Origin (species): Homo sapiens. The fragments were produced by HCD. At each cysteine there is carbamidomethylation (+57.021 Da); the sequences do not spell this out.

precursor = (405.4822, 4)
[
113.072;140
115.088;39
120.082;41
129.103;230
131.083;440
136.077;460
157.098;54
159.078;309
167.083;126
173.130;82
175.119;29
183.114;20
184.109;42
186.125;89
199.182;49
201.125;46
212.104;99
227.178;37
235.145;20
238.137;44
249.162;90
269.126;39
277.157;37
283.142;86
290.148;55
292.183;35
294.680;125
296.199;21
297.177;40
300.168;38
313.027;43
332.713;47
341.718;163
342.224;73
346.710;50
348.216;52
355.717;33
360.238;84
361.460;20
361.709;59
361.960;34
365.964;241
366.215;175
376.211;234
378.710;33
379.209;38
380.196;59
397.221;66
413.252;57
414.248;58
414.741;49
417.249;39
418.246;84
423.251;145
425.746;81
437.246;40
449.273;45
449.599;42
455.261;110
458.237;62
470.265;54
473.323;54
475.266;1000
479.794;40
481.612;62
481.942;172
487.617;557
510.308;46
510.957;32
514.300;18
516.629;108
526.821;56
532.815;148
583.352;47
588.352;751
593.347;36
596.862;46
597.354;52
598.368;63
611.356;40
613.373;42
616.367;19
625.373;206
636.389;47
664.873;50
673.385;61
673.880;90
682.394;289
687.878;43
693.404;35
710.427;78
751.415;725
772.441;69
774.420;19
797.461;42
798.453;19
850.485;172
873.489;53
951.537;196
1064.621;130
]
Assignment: ASPNGKLTVYLGKRD (confident)
Mods: none | Calculated monoisotopic mass: 1617.8839 Da | Precursor error: +9.8 ppm | Matched intensity: 70% | From protein: Beta-arrestin-1 (ARRB1, P49407) | Protein positions: 12-26 | Taxon: Homo sapiens | Measured neutral mass: 1617.900 Da
Identified fragments: y4 = 475.266, y5 = 588.352, y6 = 751.415, y13³⁺ = 487.617, immonium Y = 136.077, a2 = 131.083, b2 = 159.078, y12²⁺ = 682.394, y13⁴⁺ = 365.964, y6²⁺ = 376.211, y11²⁺ = 625.373, y8 = 951.537, y13⁴⁺ M+1 = 366.215, y7 = 850.485, y9²⁺ = 532.815, y9 = 1064.621, y5²⁺ = 294.680, y12³⁺ = 455.261, y14³⁺ = 516.629, int PN = 212.104, int YL-CO = 249.162, y12-NH3²⁺ = 673.880, int GK = 186.125, y3 = 418.246, int TV-CO = 173.130, y7²⁺ = 425.746, int PNGK = 397.221, y4-NH3 = 458.237, y12-H2O²⁺ = 673.385, int NGKL = 413.252, y2 = 290.148, int PNGKL = 510.308, int TV = 201.125, y10²⁺ = 596.862, y4²⁺ = 238.137, int PN-CO = 184.109, int PNGKLT = 611.356, int PNG = 269.126, y11³⁺ = 417.249, int NGK = 300.168, int YL = 277.157, int TV-H2O = 183.114, y11-H2O²⁺ = 616.367